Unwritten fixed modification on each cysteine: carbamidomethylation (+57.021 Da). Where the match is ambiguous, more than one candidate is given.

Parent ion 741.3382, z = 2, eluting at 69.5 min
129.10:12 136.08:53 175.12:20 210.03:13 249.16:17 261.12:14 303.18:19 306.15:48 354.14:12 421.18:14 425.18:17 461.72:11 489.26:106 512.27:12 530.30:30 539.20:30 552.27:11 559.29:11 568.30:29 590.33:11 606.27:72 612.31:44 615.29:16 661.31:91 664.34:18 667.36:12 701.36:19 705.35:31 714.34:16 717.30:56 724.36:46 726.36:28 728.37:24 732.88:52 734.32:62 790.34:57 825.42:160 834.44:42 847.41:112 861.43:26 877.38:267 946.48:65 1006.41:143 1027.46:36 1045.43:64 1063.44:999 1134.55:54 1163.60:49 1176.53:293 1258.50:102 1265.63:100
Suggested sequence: AAYLGESEGDWAGR (prob. 99%)
Modifications: none
Elemental formula: C64H92N18O23
Explained intensity: 59%
Order taken from the database: A1-Y3, G9-D10, A12-G13
Peaks accounted for: y1 at 175.12 | y3 at 303.18 | y4 at 489.26 | y6 at 661.31 | y7 at 790.34 | y8 at 877.38 | y9 at 1006.41 | y10 at 1063.44 | y11 at 1176.53 | b3 at 306.15 | y10-H2O at 1045.43 | Imm-Y at 136.08

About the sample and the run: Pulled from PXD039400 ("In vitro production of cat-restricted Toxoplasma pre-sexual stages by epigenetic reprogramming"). Species in the dataset: Homo sapiens and Toxoplasma gondii RH. Recorded for this sample: strain: RH AP2XII-1 mAID / AP2XI-2 mAID; material: infected human foreskin fibroblast cells; genotype: AP2XII-1 and AP2XI-2 conditional double knockdown (auxin-inducible degron); treatment: indole-3-acetic acid (AP2 depletion); time: 48 h; medium: DMEM with 10% fetal bovine serum. Peptides were generated by digestion with trypsin. The spectra were recorded on Q Exactive HF.